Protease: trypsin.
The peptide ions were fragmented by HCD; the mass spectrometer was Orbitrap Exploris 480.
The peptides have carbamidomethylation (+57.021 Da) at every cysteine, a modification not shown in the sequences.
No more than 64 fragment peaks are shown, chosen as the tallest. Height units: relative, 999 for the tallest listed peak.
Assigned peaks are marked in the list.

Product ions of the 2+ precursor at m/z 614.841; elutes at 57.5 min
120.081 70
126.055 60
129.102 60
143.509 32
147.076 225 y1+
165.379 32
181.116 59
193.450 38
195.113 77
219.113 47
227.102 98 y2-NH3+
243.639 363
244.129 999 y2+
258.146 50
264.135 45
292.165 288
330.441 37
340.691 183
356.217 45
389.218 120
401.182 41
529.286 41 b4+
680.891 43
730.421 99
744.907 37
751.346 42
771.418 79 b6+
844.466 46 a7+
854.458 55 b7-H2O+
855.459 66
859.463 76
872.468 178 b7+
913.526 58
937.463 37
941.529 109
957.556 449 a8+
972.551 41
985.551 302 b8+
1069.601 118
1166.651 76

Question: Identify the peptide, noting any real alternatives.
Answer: IMQRIETLPQ [99%]

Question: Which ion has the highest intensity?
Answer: At m/z 244.129 the ion is y2+, which denotes the last 2 residues (PQ), charge 1+.

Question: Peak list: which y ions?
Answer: y1 and y2.

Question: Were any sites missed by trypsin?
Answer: 1 in total, after R4.